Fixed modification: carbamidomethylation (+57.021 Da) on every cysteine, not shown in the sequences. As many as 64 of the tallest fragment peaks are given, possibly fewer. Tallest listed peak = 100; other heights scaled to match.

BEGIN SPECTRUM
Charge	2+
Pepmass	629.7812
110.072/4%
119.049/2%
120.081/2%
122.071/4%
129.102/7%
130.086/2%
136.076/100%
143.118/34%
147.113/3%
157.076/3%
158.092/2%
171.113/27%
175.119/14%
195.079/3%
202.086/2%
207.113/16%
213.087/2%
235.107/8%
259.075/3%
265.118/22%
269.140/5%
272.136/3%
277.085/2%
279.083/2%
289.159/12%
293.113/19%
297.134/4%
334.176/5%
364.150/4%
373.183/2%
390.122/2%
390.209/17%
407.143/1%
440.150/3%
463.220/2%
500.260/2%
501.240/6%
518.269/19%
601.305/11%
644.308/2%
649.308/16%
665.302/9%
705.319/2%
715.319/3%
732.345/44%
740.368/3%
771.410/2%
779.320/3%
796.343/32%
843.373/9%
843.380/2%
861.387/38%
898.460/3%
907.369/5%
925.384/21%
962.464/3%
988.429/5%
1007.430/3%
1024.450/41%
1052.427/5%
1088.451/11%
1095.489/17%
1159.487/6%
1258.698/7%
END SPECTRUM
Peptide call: VAYEM[Oxidation]MQTNR [80%] or VAYEMM[Oxidation]QTNR [20%]
Marked peaks, taking the likeliest candidate:
136.076 → Imm-Y
143.118 → a2+
158.092 → y1-NH3+
171.113 → b2+
175.119 → y1+
207.113 → int AY-CO
235.107 → int AY
259.075 → int EM[Oxidation]-H2O
265.118 → int YE-CO
272.136 → y2-NH3+
277.085 → int EM[Oxidation]
279.083 → int M[Oxidation]M
289.159 → y2+
293.113 → int YE
334.176 → b3+
364.150 → int AYE
373.183 → y3-NH3+
390.209 → y3+
407.143 → int M[Oxidation]MQ
440.150 → int YEM[Oxidation]
463.220 → b4+
500.260 → y4-H2O+
501.240 → y4-NH3+
518.269 → y4+
649.308 → y5+
732.345 → y6-CH4SO+
779.320 → y6-NH3+
796.343 → y6+
861.387 → y7-CH4SO+
907.369 → y7-H2O+
925.384 → y7+
1024.450 → y8-CH4SO+
1088.451 → y8+
1095.489 → y9-CH4SO+
1159.487 → y9+

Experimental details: Organisms in this study: Spodoptera frugiperda and Trichoplusia ni. Conditions of this sample: strain: Sf21; material: cells; extract: tryptic peptides, high pH reversed-phase prefractionated; method: MaxQuant Andromeda peak list, HCD FTMS. Peptides were generated by digestion with trypsin. These are deconvoluted peaks, so an ion of higher charge, the precursor included, can appear at its 1+ m/z.